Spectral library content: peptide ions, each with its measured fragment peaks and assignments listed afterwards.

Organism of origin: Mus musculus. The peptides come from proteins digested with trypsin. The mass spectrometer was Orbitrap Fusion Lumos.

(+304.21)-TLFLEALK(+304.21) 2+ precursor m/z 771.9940
104.054 8
110.072 52
118.921 8
120.081 86 immonium F
136.076 25
137.069 9
143.119 9
159.093 24
173.130 10
175.120 8
198.128 8
229.154 9
230.172 93
243.135 9 int. LE
253.131 11
274.126 8
305.216 68 intact tag
323.226 21
378.268 20 a(1)
388.291 17
406.263 86 b(1)
418.302 11
451.322 100 y(1)
475.321 14
491.356 11 a(2)
519.350 76 b(2)
522.362 18
531.389 10
548.374 9
564.413 36 y(2)
574.398 9
602.370 11
635.450 41 y(3)
638.424 25 a(3)
653.396 9
659.404 32
666.418 88 b(3)
667.450 9
708.609 8
750.456 29
751.485 15
764.492 24 y(4)
778.482 10
779.501 44 b(4)
806.474 25
877.573 19 y(5)
880.549 15 a(5)
908.541 84 b(5)
951.582 9
976.582 11
979.580 51 b(6)
1024.646 17 y(6)
1092.679 13 b(7)
1381.863 14
1386.864 23
1387.852 36
Confidence in the match: 99%

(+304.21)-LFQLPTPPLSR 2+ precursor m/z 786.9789
101.072 4 immonium Q
110.072 20
120.081 17 immonium F
136.076 11
175.120 24 y(1)
183.151 6
230.173 17
249.099 4
262.153 5 y(2)
276.135 6 int. FQ
304.228 4
305.215 22 intact tag
308.201 6 int. PPL
389.223 8 int. FQL
390.302 18 a(1)
395.227 4
412.259 8
413.244 6
418.299 33 b(1)
451.322 10
455.263 5 y(4)-NH3
472.291 5 y(4)
491.289 4
509.310 21
552.316 34 y(5)-NH3
565.368 19 b(2)
569.345 37 y(5)
582.398 5
623.406 4
665.428 5 a(3)
670.401 4 y(6)
676.444 5
693.429 48 b(3)
705.423 5
706.408 7
723.428 5
733.414 4
749.446 4
750.420 7 y(7)-NH3
767.443 48 y(7)
778.510 6
806.510 24 b(4)
818.493 6
880.531 13 y(8)
1004.615 7 b(6)
1008.591 10 y(9)
1111.647 6
1155.656 25 y(10)
1268.745 6
1343.782 10
1367.795 7
1372.798 6
1373.815 13
1378.927 4
1394.758 5
1398.787 5
1399.795 10
1400.820 16
1401.789 7
1411.809 24
1412.831 7
1416.832 60
1417.832 100
1419.843 13
Confidence in the match: 99%

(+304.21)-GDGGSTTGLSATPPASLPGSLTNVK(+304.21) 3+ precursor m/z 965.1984
110.072 10
155.083 11 int. PG
159.078 12 int. TG
169.098 11 int. PA
195.114 21 int. PP
230.171 29
238.120 20 int. PAS-H2O
242.115 24 int. PGS
256.131 18 int. PAS
266.151 33 int. PPA
305.216 17 intact tag
325.188 9
335.173 44
353.183 49 int. PPAS
420.263 13
422.711 43
431.718 31
438.282 30
448.256 31
451.231 10
451.322 95 y(1)
451.727 10
460.229 39
466.267 23 int. PPASL
477.267 35 b(2)
550.394 30 y(2)
560.343 16 y(8)²⁺
560.843 19 y(8)²⁺ isotope
570.290 13 int. PGSLTN
591.307 32 b(4)
660.329 14 b(5)-H2O
664.437 45 y(3)
669.358 10
678.345 34 b(5)
761.375 19 b(6)-H2O
765.484 47 y(4)
779.386 37 b(6)
792.967 29 y(13)²⁺
793.476 61
793.966 34
862.428 10 b(7)-H2O
878.575 10 y(5)
880.424 29 b(7)
881.446 14
919.443 11 b(8)-H2O
937.461 83 b(8)
1022.581 21
1023.571 13
1050.547 40 b(9)
1102.652 12 y(8)-NH3
1119.676 100 y(8)
1137.574 24 b(10)
1138.573 24 b(10) isotope
1190.600 14 b(11)-H2O
1208.602 23 b(11)
1265.635 14
1282.671 13
1291.649 17 b(12)-H2O
1292.666 18
1309.648 21 b(12)
1310.661 32 b(12) isotope
1311.680 15
1430.829 10
1585.921 10
Confidence in the match: 99%